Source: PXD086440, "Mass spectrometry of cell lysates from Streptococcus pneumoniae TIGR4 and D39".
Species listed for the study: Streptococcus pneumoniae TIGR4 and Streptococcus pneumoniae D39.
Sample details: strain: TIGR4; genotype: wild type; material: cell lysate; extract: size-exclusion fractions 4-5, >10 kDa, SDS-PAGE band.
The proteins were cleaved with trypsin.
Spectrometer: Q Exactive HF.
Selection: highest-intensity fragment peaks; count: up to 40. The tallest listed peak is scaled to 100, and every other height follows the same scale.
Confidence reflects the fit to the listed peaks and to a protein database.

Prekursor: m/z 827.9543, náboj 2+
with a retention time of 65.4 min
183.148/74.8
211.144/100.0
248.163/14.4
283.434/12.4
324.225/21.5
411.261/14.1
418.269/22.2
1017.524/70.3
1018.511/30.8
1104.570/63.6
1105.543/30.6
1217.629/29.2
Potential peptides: {"AGVPLISPSATQDGLTK": 0.90}
Calculated mass: 1653.8938 Da; Precursor mass error: +0.2 ppm; Share of listed intensity explained: 65%; Bond coverage: 5 of 16; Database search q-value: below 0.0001; Organism: Streptococcus pneumoniae; Observed mass: 1653.894 Da; Residues the ladder does not order: A1-L5, P8-D13, G14-L15, T16-K17
Interpreted peaks:
183.148/74.8 = none
211.144/100.0 = int(PL)
248.163/14.4 = y2
283.434/12.4 = none
324.225/21.5 = none
411.261/14.1 = int(PLIS)
418.269/22.2 = y4
1017.524/70.3 = y10
1018.511/30.8 = none
1104.570/63.6 = y11
1105.543/30.6 = none
1217.629/29.2 = y12